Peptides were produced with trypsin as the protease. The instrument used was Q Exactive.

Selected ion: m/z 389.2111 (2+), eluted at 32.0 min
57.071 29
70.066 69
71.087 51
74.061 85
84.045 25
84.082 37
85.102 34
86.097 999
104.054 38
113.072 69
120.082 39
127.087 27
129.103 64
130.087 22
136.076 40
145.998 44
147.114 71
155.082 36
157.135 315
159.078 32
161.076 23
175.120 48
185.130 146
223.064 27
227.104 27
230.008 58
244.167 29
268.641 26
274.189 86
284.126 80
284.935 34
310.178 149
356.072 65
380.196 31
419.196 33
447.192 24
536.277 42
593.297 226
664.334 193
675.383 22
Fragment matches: 147.114 -> y1 +K, 310.178 -> y2 +Y, 536.277 -> y4 +PE, 268.641 -> y4++, 593.297 -> y5 +G, 664.334 -> y6 +A, 185.130 -> b2 +LA, 129.103 -> y1-H2O, 130.087 -> y1-NH3, 157.135 -> a2, 127.087 -> internal GP-CO, 155.082 -> internal GP, 227.104 -> internal PE, 284.126 -> internal GPE, 447.192 -> internal GPEY, 70.066 -> Imm-P, 84.045 -> Imm-E-H2O, 84.082 -> Imm-K-NH3, 86.097 -> Imm-L/I, 136.076 -> Imm-Y
Best candidate: LAGPEYK
Probability: 99%
Mods: none
Molecular formula: C36H56N8O11
Theoretical neutral mass: 776.4069 Da
Error: +1.0 ppm
Bonds covered: 5 of 6
Observed mass: 776.408 Da